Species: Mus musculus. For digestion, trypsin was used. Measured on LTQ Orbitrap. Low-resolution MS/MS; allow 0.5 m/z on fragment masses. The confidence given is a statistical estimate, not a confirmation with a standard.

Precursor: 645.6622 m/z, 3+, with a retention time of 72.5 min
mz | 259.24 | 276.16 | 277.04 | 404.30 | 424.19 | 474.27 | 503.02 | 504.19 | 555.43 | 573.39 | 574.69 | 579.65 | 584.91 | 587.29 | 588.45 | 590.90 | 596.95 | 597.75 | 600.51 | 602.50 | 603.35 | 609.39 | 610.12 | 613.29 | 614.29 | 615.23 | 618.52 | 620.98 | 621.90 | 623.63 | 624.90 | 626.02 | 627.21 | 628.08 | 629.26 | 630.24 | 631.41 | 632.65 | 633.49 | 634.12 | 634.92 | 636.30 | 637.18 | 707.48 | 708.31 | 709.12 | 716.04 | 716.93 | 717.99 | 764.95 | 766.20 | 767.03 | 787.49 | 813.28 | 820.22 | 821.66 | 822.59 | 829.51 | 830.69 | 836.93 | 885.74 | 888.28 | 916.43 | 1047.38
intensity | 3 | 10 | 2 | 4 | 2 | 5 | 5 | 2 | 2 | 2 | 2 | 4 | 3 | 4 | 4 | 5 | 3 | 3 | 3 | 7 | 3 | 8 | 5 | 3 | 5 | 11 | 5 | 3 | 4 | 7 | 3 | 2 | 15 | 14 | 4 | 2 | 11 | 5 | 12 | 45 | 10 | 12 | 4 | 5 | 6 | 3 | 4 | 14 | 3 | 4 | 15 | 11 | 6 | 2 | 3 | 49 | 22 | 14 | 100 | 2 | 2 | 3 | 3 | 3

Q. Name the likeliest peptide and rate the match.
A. FQQVQEQMEAEIAHLK(+6.02), almost certain, 99%

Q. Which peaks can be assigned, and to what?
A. 830.69 is y14^2, 821.66 is y14-H2O^2, 716.93 is y12^2, 631.41 is b5, 276.16 is b2, 787.49 is y7, 614.29 is b5-NH3, 474.27 is y4, 588.45 is y10^2, 404.30 is b3, 587.29 is y5, 916.43 is y8, 613.29 is b5-H2O

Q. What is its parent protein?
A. Kinectin (Ktn1, Q61595), residues 411 to 426.

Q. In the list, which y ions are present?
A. y4, y5, y7, y8, y10, y12 and y14.

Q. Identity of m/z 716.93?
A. At m/z 716.93 the ion is y12^2, which denotes the last 12 residues (QEQMEAEIAHLK), charge 2+.